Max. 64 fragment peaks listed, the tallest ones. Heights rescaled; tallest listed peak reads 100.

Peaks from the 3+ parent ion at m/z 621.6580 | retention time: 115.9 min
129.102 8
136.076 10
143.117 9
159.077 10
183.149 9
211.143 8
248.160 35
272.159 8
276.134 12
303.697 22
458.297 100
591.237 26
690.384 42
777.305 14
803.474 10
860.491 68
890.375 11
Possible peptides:
1. DAFQEADIIGITMPITK | near certain, 99%
Chemical formula: C83H135N19O27S; Calculated mass: 1861.9496 Da; Matched intensity: 87%; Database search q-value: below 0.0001; Protein: Acetolactate synthase (IGS65_006660, A0AAX1K113); Taxon: Streptococcus mutans; Residues the ladder does not order: D1-E5, A6-D7, T12-M13, P14-I15, T16-K17
What each peak is:
129.102 8 (y1-18)
136.076 10 (n/a)
143.117 9 (n/a)
159.077 10 (a2)
183.149 9 (internal PI-28)
211.143 8 (internal PI)
248.160 35 (y2)
272.159 8 (internal GIT)
276.134 12 (internal FQ)
303.697 22 (n/a)
458.297 100 (y4)
591.237 26 (b5)
690.384 42 (y6)
777.305 14 (b7)
803.474 10 (y7)
860.491 68 (y8)
890.375 11 (n/a)

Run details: The sample under study is from Streptococcus mutans serotype C. Streptococcus mutans wild type and deletion mutants of sortase A and the 4'-phosphopantetheinyl transferase Sfp were compared. These runs are the proteomes of cytoplasmic membrane preparations from each strain. The design tests how the gene deletions change the membrane proteome. Experimental condition: material: cytoplasmic membrane; medium: Terleckyj defined medium; genotype: sfp deletion. Enzyme used for proteolysis: trypsin. Instrument: Q Exactive HF.